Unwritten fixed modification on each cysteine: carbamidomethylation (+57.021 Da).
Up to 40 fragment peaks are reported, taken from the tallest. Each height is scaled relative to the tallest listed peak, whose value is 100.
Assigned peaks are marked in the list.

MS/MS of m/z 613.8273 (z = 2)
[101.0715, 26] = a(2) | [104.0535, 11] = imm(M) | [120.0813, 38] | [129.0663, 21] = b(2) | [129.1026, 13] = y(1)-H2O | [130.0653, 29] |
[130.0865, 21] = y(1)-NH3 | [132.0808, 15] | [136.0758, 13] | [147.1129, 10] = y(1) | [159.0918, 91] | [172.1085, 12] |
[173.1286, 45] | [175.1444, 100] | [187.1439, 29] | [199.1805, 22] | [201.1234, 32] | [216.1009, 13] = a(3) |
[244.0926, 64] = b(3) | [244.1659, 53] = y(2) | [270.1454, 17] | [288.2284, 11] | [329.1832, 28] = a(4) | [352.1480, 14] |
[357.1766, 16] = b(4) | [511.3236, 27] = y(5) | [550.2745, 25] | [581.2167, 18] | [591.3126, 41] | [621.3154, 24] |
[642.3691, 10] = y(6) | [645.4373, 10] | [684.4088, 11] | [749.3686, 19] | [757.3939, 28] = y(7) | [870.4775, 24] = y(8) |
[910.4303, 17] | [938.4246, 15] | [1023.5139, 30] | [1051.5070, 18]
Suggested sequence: AGDIIDMPGLPK, probability 99%
PTMs: none
Elemental formula: C54H91N13O17S
Calculated mass: 1225.6377 Da
Matched intensity: 34%
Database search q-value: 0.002
Neutral mass: 1225.640 Da
Residues whose order the peaks leave open: A1-G2, P8-L10

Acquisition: Peptides were produced with trypsin as the protease. Tandem mass spectra were obtained on Q Exactive HF by means of HCD fragmentation.